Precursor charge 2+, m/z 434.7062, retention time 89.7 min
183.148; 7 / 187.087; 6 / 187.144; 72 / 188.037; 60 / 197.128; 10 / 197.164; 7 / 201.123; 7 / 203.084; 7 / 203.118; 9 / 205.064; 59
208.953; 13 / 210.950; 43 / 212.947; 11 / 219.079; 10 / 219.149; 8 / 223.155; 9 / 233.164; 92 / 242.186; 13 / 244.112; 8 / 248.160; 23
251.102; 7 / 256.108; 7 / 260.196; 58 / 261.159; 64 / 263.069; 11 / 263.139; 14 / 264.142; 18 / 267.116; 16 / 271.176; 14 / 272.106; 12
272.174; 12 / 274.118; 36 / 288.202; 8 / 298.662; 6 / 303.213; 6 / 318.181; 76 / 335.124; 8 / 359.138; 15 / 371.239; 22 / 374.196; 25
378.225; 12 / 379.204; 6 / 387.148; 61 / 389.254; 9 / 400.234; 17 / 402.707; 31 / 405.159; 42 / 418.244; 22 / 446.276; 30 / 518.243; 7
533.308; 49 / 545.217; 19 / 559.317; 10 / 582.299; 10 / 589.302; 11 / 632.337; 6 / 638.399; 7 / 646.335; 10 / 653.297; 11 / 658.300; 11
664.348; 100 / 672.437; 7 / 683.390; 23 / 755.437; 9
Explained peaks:
y(2) +LK: 260.196
y(3) +W: 446.276
y(4) +S: 533.308
y(5) +M: 664.348
b(2) +GM[Oxidation]: 205.064
y(2)-18: 242.186
y(5)-18: 646.335
b(3)-64: 272.106
b(4)-64: 359.138
b(5)-64: 545.217
b(6)-64: 658.300
parent-64(2+): 402.707
internal MSW-18: 387.148
internal MSW: 405.159
internal MSWL: 518.243
Candidate: GM[Oxidation]MSWLK, 99%
PTMs: oxidation on M2; Molecular formula: C38H61N9O10S2; Calculated monoisotopic mass: 867.3983 Da; Explained intensity: 36%; Backbone bonds with an ion: 4 of 6; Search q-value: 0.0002; Protein match: Ketol-acid reductoisomerase (NADP(+)) (ilvC, Q8KER7); Residues: 322-328; Protein's organism: Chlorobaculum tepidum; Neutral mass: 867.398 Da

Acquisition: This sample is of Chlorobaculum tepidum TLS origin. Recorded for this sample: material: whole cell lysate; time: 40 hours post incubation. The protease used was trypsin. Tandem mass spectra were obtained by HCD.